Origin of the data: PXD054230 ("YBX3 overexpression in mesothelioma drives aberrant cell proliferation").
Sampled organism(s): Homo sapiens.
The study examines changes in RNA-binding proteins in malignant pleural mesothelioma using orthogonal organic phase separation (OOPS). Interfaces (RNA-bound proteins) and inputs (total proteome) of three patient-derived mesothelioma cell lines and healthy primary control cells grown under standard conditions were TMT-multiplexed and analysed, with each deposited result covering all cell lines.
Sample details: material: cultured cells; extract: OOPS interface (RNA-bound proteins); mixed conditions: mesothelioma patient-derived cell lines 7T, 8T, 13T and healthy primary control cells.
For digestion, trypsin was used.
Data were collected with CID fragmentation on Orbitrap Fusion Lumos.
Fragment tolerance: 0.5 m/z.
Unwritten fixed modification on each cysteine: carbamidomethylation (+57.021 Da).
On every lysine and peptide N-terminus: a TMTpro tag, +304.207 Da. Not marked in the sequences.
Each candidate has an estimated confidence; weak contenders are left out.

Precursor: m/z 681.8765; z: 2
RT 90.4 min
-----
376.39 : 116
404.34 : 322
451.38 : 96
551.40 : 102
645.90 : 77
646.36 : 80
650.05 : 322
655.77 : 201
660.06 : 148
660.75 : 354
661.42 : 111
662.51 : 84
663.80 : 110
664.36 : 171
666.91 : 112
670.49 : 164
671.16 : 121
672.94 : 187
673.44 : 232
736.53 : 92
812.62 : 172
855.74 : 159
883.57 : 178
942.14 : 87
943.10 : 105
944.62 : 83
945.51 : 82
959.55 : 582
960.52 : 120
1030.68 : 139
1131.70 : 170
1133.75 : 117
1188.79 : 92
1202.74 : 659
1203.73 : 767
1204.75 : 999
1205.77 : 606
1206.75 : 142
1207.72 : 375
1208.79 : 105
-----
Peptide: VFQGFFTGR [firm]
Mods: only the fixed ones
Organism: Homo sapiens
Precursor neutral mass: 1361.738 Da
Explained peaks: 812.62: y7 | 959.55: y8 | 404.34: b1 | 551.40: b2 | 736.53: b4 | 883.57: b5 | 1030.68: b6 | 1131.70: b7 | 1188.79: b8 | 661.42: b3-H2O | 376.39: a1 | 672.94: precursor-H2O^2 | 960.52: y8 M+1